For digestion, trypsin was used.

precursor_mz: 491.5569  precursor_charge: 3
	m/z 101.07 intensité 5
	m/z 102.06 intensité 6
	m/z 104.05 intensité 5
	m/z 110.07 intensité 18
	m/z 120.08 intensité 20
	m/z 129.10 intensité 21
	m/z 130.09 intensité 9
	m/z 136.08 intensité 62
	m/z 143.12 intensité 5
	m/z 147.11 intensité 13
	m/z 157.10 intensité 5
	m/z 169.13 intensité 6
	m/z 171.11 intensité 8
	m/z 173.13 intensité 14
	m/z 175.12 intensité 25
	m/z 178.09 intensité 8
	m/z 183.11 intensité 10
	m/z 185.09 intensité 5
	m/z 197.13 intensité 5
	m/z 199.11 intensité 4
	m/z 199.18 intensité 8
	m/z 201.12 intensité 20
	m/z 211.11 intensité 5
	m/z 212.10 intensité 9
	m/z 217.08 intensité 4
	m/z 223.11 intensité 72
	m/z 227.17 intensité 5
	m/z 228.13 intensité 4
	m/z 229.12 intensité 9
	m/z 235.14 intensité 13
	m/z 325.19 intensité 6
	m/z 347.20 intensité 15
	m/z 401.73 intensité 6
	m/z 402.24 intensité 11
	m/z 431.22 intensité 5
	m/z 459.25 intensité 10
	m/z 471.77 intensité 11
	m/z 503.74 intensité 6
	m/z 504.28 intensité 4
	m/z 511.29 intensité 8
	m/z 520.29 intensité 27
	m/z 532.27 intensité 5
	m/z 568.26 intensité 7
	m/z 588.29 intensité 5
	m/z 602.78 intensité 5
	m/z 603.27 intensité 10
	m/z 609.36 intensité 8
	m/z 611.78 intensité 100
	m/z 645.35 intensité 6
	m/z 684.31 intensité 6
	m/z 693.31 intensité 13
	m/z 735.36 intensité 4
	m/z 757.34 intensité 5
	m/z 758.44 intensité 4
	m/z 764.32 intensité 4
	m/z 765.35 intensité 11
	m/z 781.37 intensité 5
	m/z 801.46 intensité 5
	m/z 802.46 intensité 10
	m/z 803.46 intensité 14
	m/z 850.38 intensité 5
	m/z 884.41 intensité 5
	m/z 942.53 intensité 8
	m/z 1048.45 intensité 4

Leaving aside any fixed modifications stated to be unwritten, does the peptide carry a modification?
The answer is no.

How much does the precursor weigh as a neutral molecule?
From (m/z − 1.00728) × 3 we get 1471.649 Da.

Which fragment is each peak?
175.12 is y1 +R, 459.25 is y3 +FH, 588.29 is y4 +E, 735.36 is y5 +F, 850.38 is y6 +D, 503.74 is y7++ +R, 568.26 is y8++ +E, 611.78 is y9++ +S, 693.31 is y10++ +Y, 602.78 is y9-H2O++, 603.27 is y9-NH3++, 684.31 is y10-H2O++, 223.11 is a2, 217.08 is int(SE), 102.06 is immonium E, 110.07 is immonium H, 120.08 is immonium F, 136.08 is immonium Y

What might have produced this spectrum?
SYSERDFEFHR (prob. 0.99)

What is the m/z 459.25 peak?
The peak at m/z 459.25 is assigned to y3, which represents the last 3 residues (FHR), charge 1+.